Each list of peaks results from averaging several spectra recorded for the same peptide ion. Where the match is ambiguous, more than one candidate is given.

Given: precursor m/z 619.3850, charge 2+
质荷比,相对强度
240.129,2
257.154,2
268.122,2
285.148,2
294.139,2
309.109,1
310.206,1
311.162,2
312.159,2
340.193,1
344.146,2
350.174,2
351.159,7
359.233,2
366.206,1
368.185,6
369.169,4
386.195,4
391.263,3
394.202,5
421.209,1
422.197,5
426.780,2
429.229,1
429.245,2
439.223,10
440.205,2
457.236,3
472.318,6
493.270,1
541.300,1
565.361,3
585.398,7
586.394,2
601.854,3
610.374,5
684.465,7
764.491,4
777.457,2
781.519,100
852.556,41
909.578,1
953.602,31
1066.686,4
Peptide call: GNLTAPVILALR (high, 99%)
Chemical formula: C56H100N16O15
Calculated mass: 1236.7554 Da
Bonds covered: 8 of 11
Order not fixed by the main ion series: G1-N2, A10-R12
Marked peaks: 257.154 = a3, 268.122 = b3-NH3, 285.148 = b3, 310.206 = internal PVI, 359.233 = y3, 368.185 = b4-H2O, 369.169 = b4-NH3, 386.195 = b4, 391.263 = y7++, 426.780 = y8++, 429.245 = a5, 439.223 = b5-H2O, 440.205 = b5-NH3, 457.236 = b5, 472.318 = y4, 585.398 = y5, 586.394 = y5 M+1, 610.374 = parent-H2O++, 684.465 = y6, 764.491 = y7-NH3, 781.519 = y7, 852.556 = y8, 953.602 = y9, 1066.686 = y10

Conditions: Source species: Zea mays. Precursor fragmentation: CID.